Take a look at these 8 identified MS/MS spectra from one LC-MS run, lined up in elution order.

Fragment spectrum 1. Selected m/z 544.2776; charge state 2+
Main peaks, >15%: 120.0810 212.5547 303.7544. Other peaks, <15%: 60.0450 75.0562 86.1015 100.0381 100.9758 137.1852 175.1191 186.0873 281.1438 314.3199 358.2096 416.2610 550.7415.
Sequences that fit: {"GQSDNAVLQR": "probable"}
Chemical formula: C43H74N16O17 | Theoretical neutral mass: 1086.5418 Da | Mass error: -1.0 ppm | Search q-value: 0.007
Peak identities:
60.0450  immonium S
175.1191  y1
186.0873  b2
416.2610  y3

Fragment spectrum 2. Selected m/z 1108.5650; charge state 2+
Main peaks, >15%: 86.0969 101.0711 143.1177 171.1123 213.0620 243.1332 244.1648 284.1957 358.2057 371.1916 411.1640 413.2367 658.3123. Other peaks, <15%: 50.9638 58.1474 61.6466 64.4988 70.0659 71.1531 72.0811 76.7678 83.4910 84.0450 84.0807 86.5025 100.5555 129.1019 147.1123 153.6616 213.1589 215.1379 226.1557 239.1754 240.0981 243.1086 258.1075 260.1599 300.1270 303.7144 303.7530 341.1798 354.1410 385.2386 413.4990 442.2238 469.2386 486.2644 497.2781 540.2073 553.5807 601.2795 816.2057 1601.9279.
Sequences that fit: {"AVIEQNGQLTVIEYGDQNPK": "probable"}
Chemical formula: C96H154N26O34 | Theoretical neutral mass: 2215.1121 Da | Mass error: +1.5 ppm | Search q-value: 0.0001
Peak identities:
70.0659  immonium P
72.0811  immonium V
84.0450  immonium E-18
84.0807  immonium K-17
86.0969  immonium L/I
101.0711  immonium Q
129.1019  y1-18
143.1177  a2
147.1123  y1
171.1123  b2
213.1589  internal VI
215.1379  internal LT
226.1557  y2-18
240.0981  internal EQ-18
243.1086  internal QN
243.1332  internal IE
244.1648  y2
258.1075  internal EQ
284.1957  b3
300.1270  internal QNG
341.1798  y3-17
358.2057  y3
371.1916  internal IEQ
413.2367  b4
469.2386  y4-17
486.2644  y4
658.3123  y6

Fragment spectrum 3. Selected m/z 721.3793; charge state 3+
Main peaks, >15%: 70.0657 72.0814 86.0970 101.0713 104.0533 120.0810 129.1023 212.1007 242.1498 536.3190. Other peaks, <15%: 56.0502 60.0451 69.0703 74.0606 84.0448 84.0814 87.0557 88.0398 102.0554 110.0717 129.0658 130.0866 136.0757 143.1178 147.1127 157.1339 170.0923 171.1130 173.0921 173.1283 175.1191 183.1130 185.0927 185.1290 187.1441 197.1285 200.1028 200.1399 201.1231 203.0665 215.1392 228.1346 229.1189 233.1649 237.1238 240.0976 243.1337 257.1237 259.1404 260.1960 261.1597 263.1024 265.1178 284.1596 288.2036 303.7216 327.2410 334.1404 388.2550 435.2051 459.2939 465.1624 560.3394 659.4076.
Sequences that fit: {"TLNGQTVDSSMIQQVTAQLK": "probable"}
Chemical formula: C90H156N26O33S | Theoretical neutral mass: 2161.1049 Da | Mass error: +5.2 ppm | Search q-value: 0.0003
Peak identities:
60.0451  immonium S
72.0814  immonium V
74.0606  y1^2
84.0448  immonium Q-17
84.0814  immonium K-17
86.0970  immonium L/I
87.0557  immonium N
88.0398  immonium D
101.0713  immonium Q
104.0533  immonium M
129.1023  y1-18
130.0866  y1-17
147.1127  y1
173.0921  internal TA
173.1283  internal TV-28
183.1130  internal TV-18
187.1441  a2
197.1285  b2-18
200.1028  internal AQ
200.1399  internal LN-28
201.1231  internal TV
203.0665  internal DS
215.1392  b2
228.1346  internal LN
242.1498  internal IQ
257.1237  internal QQ
260.1960  y2
388.2550  y3
459.2939  y4
560.3394  y5
659.4076  y6

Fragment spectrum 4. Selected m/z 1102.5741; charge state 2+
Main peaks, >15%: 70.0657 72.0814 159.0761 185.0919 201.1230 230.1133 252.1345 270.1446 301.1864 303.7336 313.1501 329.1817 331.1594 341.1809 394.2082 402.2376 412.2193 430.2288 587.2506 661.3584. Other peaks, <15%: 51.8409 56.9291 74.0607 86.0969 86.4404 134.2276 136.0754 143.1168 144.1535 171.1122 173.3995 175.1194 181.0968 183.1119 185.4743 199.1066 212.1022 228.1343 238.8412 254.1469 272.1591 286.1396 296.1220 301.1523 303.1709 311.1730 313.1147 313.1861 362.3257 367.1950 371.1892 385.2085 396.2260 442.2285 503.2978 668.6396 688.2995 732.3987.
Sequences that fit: {"TGAVTPTAAMDPVFLAGTTVQR": "probable"}
Chemical formula: C96H158N26O31S | Theoretical neutral mass: 2203.1307 Da | Mass error: +1.3 ppm | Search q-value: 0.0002
Peak identities:
70.0657  immonium P
72.0814  immonium V
74.0607  a1
86.0969  immonium L/I
143.1168  internal AV-28
159.0761  b2
171.1122  internal AV
175.1194  y1
181.0968  internal TP-18
183.1119  internal VT-18
199.1066  internal TP
201.1230  internal VT
212.1022  b3-18
228.1343  internal VQ
230.1133  b3
252.1345  internal PTA-18
270.1446  internal PTA
272.1591  internal AVT
301.1864  a4
311.1730  b4-18
329.1817  b4
331.1594  internal AGTT
341.1809  internal PTAA
371.1892  internal TPTA
402.2376  a5
412.2193  b5-18
430.2288  b5
503.2978  y4
587.2506  internal PTAAMD
661.3584  y6
732.3987  y7

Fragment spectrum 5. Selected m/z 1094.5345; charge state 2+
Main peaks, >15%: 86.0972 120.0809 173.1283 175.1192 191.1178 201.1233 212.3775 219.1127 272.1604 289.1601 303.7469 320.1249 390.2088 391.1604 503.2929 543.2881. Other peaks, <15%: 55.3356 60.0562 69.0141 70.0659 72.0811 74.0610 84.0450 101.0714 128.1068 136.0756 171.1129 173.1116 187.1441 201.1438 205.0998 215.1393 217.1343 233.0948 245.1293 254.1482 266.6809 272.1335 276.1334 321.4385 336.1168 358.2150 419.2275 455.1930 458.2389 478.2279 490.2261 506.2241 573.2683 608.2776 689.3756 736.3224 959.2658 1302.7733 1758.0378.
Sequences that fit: {"TVAFGDYGLQATTSSWITNR": "probable"}
Chemical formula: C97H146N26O32 | Theoretical neutral mass: 2187.0596 Da | Mass error: -2.4 ppm | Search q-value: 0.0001
Peak identities:
72.0811  immonium V
74.0610  a1
84.0450  immonium Q-17
86.0972  immonium L/I
101.0714  immonium Q
120.0809  immonium F
136.0756  immonium Y
171.1129  internal VA
173.1283  a2
175.1192  y1
187.1441  internal IT-28
191.1178  internal AF-28
201.1233  b2
215.1393  internal IT
219.1127  internal AF
254.1482  b3-18
272.1335  y2-17
272.1604  b3
276.1334  internal AFG
289.1601  y2
320.1249  internal FGD
336.1168  internal GDY
390.2088  y3
391.1604  internal AFGD
419.2275  b4
458.2389  b5-18
503.2929  y4
573.2683  b6-18
689.3756  y5
736.3224  b7-18

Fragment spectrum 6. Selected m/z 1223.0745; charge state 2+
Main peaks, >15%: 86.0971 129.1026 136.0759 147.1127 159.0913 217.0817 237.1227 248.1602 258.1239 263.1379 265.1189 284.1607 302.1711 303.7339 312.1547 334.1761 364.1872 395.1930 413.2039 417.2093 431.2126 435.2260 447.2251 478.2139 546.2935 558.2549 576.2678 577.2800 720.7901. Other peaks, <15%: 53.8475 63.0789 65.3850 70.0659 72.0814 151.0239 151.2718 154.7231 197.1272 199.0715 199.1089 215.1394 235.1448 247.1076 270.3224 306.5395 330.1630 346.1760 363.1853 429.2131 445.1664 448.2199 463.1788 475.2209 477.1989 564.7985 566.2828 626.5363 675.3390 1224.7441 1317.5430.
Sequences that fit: {"ESITYVAWPTYDEEALVDDTK": "probable"}
Chemical formula: C110H161N23O40 | Theoretical neutral mass: 2444.1271 Da | Mass error: +3.0 ppm | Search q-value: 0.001
Peak identities:
70.0659  immonium P
72.0814  immonium V
86.0971  immonium L/I
129.1026  y1-18
136.0759  immonium Y
147.1127  y1
159.0913  immonium W
199.0715  b2-18
217.0817  b2
248.1602  y2
302.1711  a3
312.1547  b3-18
330.1630  b3
334.1761  internal YVA
346.1760  internal TYV-18
363.1853  y3
364.1872  internal TYV
413.2039  b4-18
431.2126  b4
435.2260  internal TYVA
477.1989  internal PTYD
478.2139  y4
576.2678  b5-18
577.2800  y5
675.3390  b6-18

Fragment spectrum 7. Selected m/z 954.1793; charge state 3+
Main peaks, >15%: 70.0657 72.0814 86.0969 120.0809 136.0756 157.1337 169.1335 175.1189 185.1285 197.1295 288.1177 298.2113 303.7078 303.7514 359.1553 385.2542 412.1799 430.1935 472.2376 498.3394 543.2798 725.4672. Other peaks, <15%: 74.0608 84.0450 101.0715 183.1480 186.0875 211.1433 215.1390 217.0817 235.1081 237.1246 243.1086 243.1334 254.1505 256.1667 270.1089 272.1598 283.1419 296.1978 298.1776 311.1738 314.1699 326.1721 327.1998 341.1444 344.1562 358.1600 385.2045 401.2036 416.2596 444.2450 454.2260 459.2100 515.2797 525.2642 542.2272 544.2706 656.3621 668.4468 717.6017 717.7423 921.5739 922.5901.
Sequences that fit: {"AISEAAIEAIEGGQTSFYTPVGGILPLR": "probable"}
Chemical formula: C129H206N32O41 | Theoretical neutral mass: 2859.5018 Da | Mass error: +5.0 ppm | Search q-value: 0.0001
Peak identities:
70.0657  immonium P
72.0814  immonium V
74.0608  immonium T
84.0450  immonium E-18
86.0969  immonium L/I
101.0715  immonium Q
120.0809  immonium F
136.0756  immonium Y
157.1337  a2
169.1335  internal PV-28
175.1189  y1
183.1480  internal LP-28
185.1285  b2
186.0875  internal GQ
197.1295  internal PV
211.1433  internal LP
215.1390  internal IE-28
217.0817  internal SE
235.1081  internal SF
243.1086  internal GGQ
243.1334  internal IE
254.1505  b3-18
256.1667  internal AAI
270.1089  internal SEA-18
272.1598  b3
288.1177  internal SEA
298.1776  internal TPV
311.1738  internal PVGG
314.1699  internal AIE
327.1998  internal VGGI
344.1562  internal GGQT
359.1553  internal SEAA
385.2542  y3
401.2036  b4
444.2450  a5
454.2260  b5-18
472.2376  b5
498.3394  y4
515.2797  a6
525.2642  b6-18
543.2798  b6
656.3621  b7
668.4468  y6
725.4672  y7

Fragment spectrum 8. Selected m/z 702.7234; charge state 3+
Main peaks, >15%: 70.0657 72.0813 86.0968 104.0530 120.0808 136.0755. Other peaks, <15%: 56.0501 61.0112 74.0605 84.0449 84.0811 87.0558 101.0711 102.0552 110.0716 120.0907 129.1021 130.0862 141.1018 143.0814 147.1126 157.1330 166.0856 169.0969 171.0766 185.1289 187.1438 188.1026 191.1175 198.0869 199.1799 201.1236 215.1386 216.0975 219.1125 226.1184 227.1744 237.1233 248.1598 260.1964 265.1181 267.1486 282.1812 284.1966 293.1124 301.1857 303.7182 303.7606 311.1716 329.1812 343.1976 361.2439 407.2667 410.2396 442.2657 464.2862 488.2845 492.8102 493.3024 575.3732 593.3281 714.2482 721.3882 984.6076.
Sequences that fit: {"FAVGISDSTMLPAIQTLLTK": "probable"}
Chemical formula: C95H160N22O29S | Theoretical neutral mass: 2105.1442 Da | Mass error: +2.0 ppm | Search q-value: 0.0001
Peak identities:
70.0657  immonium P
72.0813  immonium V
74.0605  y1^2
84.0449  immonium Q-17
84.0811  immonium K-17
86.0968  immonium L/I
101.0711  immonium Q
104.0530  immonium M
120.0808  immonium F
129.1021  y1-18
130.0862  y1-17
141.1018  internal PA-28
147.1126  y1
157.1330  internal AI-28
169.0969  internal PA
185.1289  internal AI
187.1438  internal TL-28
191.1175  a2
199.1799  internal LL-28
201.1236  internal IS
215.1386  internal TL
219.1125  b2
227.1744  internal LL
248.1598  y2
282.1812  internal LPA
343.1976  internal IQT
361.2439  y3
410.2396  internal PAIQ
488.2845  b5
492.8102  y9^2
575.3732  y5
984.6076  y9
Looks chimeric with: NTLIAATYEFFNQEGFIK/3 at m/z 702.69, with b2 216.0975, y2 260.1964, b3 329.1812, y3 407.2667, b4 442.2657, y4 464.2862, y5 593.3281, y6 721.3882

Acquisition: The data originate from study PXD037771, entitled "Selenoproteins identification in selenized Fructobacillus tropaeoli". Origin (species): Fructobacillus tropaeoli. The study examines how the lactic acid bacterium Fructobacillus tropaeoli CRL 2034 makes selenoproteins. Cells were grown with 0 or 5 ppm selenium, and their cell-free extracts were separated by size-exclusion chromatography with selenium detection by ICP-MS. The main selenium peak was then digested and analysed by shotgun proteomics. Experimental condition: strain: CRL 2034; material: cell-free extract; medium: MRSf; time: 24 h growth; extract: size-exclusion chromatography selenium peak fraction, trypsin digest. Proteins were cut into peptides with trypsin. Note that the data were acquired on Q Exactive HF with HCD fragmentation.